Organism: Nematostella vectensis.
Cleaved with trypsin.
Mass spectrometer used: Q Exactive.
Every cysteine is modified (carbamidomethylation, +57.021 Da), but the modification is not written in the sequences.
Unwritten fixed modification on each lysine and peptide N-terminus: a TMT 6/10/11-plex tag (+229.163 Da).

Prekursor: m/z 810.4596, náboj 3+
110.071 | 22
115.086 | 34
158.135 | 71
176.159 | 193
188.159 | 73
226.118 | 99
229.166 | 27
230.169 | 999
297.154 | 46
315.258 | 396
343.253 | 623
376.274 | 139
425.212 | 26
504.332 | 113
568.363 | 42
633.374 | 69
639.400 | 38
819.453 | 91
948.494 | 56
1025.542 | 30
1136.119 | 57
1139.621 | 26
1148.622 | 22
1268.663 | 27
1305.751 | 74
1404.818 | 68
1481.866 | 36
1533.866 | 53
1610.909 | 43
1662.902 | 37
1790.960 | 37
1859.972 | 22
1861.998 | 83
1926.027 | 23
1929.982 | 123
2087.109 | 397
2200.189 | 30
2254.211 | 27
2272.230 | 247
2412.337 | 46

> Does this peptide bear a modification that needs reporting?
The answer is no.

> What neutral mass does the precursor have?
2428.357 Da; that is (m/z − 1.00728) times 3.

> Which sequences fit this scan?
* LPQAQEEVKEWEQK: 99%

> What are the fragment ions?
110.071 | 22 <unassigned>
115.086 | 34 <unassigned>
158.135 | 71 <unassigned>
176.159 | 193 <unassigned>
188.159 | 73 <unassigned>
226.118 | 99 <internal-PQ>
229.166 | 27 <unassigned>
230.169 | 999 <whole tag>
297.154 | 46 <internal-PQA>
315.258 | 396 <a1>
343.253 | 623 <b1>
376.274 | 139 <y1>
425.212 | 26 <internal-PQAQ>
504.332 | 113 <y2>
568.363 | 42 <b3>
633.374 | 69 <y3>
639.400 | 38 <b4>
819.453 | 91 <y4>
948.494 | 56 <y5>
1025.542 | 30 <b7>
1136.119 | 57 <unassigned>
1139.621 | 26 <unassigned>
1148.622 | 22 <unassigned>
1268.663 | 27 <unassigned>
1305.751 | 74 <y6>
1404.818 | 68 <y7>
1481.866 | 36 <b9>
1533.866 | 53 <y8>
1610.909 | 43 <b10>
1662.902 | 37 <y9>
1790.960 | 37 <y10>
1859.972 | 22 <unassigned>
1861.998 | 83 <y11>
1926.027 | 23 <b12>
1929.982 | 123 <unassigned>
2087.109 | 397 <y13>
2200.189 | 30 <unassigned>
2254.211 | 27 <unassigned>
2272.230 | 247 <unassigned>
2412.337 | 46 <unassigned>

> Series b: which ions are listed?
b1, b3, b4, b7, b9, b10 and b12.